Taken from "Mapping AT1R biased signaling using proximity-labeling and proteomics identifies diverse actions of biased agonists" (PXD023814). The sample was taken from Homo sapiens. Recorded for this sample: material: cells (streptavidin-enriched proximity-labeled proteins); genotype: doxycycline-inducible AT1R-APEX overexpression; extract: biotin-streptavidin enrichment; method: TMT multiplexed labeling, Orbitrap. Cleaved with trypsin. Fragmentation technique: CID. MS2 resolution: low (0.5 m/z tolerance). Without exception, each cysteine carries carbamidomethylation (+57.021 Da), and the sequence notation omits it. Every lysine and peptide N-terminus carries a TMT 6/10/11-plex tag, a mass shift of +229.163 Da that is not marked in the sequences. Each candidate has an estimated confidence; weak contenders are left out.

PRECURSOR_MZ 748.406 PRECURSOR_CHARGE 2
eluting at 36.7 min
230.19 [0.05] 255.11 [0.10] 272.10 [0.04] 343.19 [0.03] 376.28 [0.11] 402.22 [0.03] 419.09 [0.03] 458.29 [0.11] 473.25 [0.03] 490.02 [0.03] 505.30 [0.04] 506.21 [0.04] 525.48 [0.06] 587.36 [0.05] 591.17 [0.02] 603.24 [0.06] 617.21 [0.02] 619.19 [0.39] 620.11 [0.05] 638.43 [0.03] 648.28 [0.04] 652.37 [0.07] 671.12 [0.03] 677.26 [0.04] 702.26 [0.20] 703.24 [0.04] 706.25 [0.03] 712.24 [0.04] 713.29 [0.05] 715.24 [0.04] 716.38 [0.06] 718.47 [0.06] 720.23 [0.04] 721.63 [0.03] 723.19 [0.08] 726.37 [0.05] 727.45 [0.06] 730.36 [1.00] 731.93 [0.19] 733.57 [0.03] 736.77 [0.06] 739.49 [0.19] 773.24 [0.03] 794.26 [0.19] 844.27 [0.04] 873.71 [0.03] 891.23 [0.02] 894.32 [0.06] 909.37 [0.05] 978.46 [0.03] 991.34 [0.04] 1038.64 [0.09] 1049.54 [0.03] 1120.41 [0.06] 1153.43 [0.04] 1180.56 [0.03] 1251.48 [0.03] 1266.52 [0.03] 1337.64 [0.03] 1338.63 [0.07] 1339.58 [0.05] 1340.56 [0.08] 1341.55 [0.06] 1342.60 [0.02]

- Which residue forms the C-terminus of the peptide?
  Residue: lysine (K).

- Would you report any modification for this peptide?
  None to report.

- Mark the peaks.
  y1 +K (376.28), y2 +E (505.30), y3 +F (652.37), y5 +AA (794.26), y6 +D (909.37), y7 +E (1038.64), y8 +D (1153.43), b1 +L (343.19), b2 +D (458.29), b3 +E (587.36), b4 +D (702.26), b5 +A (773.24), b6 +A (844.27), b7 +F (991.34), b8 +E (1120.41), y4-NH3 (706.25), prec-H2O++ (739.49), b4 13C (703.24)

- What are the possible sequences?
  LDEDAAFEK
How sure: 99%

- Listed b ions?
  b1, b2, b3, b4, b5, b6, b7 and b8.